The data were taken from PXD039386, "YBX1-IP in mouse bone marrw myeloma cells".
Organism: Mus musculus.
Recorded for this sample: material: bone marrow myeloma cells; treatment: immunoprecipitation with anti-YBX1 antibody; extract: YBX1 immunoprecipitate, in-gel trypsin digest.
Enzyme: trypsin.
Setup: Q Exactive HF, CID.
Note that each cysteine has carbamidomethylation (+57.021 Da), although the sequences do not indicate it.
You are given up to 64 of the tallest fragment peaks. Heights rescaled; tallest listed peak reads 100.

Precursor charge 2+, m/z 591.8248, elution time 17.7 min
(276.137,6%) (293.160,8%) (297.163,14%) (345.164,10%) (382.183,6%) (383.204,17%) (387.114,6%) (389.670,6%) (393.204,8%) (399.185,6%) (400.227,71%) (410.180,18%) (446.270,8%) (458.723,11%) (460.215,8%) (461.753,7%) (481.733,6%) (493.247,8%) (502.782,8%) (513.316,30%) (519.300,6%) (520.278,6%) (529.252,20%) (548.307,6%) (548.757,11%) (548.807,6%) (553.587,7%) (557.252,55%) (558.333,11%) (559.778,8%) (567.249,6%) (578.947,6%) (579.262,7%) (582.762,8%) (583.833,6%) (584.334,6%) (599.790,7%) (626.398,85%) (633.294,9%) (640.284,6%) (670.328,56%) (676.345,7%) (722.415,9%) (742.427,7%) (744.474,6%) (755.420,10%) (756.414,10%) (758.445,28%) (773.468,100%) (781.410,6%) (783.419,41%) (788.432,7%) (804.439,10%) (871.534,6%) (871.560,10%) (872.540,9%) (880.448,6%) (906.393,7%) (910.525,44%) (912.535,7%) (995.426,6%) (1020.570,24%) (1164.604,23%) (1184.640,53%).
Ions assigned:
- y3 +PQR, 400.227
- y4 +I, 513.316
- y5 +L, 626.398
- y6 +F, 773.468
- y7 +H, 910.525
- y9++ +GQ, 548.307
- b4, 410.180
- b5 +F, 557.252
- b6 +L, 670.328
- b7 +I, 783.419
- y3-NH3, 383.204
- a4, 382.183
- a5, 529.252
- a7, 755.420
- y9++ isotope, 548.807
Possible identities:
- SGQHFLIPQR 0.99
Error: +3.8 ppm; Explained intensity: 55%; Backbone bonds with an ion: 6 of 9; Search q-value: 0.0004; Protein: ARF GTPase-activating protein GIT2 (Git2, Q9JLQ2); Location: 243-252; Neutral mass: 1181.635 Da; Order not fixed by the main ion series: G2-Q3, P8-R10